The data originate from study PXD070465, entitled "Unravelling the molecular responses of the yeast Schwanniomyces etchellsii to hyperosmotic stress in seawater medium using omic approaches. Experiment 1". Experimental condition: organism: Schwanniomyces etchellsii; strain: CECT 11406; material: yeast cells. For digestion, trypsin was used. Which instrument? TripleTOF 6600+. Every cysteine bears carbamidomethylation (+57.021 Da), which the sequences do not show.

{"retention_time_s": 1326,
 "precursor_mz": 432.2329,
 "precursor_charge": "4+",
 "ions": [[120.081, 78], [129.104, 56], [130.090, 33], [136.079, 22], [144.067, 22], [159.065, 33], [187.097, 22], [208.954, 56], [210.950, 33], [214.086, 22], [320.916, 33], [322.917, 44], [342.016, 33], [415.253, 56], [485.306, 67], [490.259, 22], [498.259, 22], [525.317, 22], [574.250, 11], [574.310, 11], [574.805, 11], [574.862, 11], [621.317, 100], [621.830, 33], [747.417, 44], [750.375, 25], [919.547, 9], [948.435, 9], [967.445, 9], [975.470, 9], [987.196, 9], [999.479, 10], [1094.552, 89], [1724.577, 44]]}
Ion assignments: 525.32 y4; 490.26 y8 2+; 1094.55 y9; 621.32 y10 2+; 485.31 b5; 747.42 b7; 129.10 y1-H2O; 130.09 y1-NH3; 120.08 Imm-F
Potential peptides:
#1 SKVGLFDVSHMLQHK, probability 0.90
Modifications: none
Elemental formula: C77H124N22O21S
Measured neutral mass: 1724.902 Da